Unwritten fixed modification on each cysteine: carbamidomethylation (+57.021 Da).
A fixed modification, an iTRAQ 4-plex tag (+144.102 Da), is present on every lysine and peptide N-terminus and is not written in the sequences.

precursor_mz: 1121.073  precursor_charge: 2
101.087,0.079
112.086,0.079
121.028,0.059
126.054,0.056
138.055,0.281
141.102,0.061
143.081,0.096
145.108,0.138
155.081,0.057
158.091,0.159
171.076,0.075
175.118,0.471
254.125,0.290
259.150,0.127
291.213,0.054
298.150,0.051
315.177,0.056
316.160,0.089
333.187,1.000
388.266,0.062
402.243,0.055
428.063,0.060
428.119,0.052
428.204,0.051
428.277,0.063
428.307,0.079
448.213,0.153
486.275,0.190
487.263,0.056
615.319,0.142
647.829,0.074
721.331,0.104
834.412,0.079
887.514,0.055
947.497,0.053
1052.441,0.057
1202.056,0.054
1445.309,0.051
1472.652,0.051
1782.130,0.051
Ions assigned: imm. R-NH3 at 112.086; whole tag at 145.108; y1-NH3 at 158.091; y1 at 175.118; b1 at 259.150; y3-H2O at 315.177; y3-NH3 at 316.160; y3 at 333.187; internal-EK at 402.243; y4 at 448.213; b3 at 486.275; b4 at 615.319; b8++ at 647.829; y6 at 721.331; y7 at 834.412; b5 at 887.514; y8 at 947.497
Call: NLNEKDYELLCLDGTR
Match probability: 99%
Alternatives: none
Chemical formula: C90[13C]6H157N25[15N]2O32S | Backbone bonds with an ion: 10 of 15 | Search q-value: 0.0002 | Protein match: Serotransferrin (TF, P02787) | Position in protein: 572-587 | Species: Homo sapiens | Stretches of unproven order: L2-N3, D6-E8, C11-L12, G14-T15

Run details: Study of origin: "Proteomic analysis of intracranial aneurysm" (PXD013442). Sample: Homo sapiens. Sample details: material: brain vessel tissue; groups in itraq mix: control and three intracranial aneurysm subgroups (pooled). The protease here was trypsin. MS/MS on LTQ Orbitrap, fragmentation by HCD.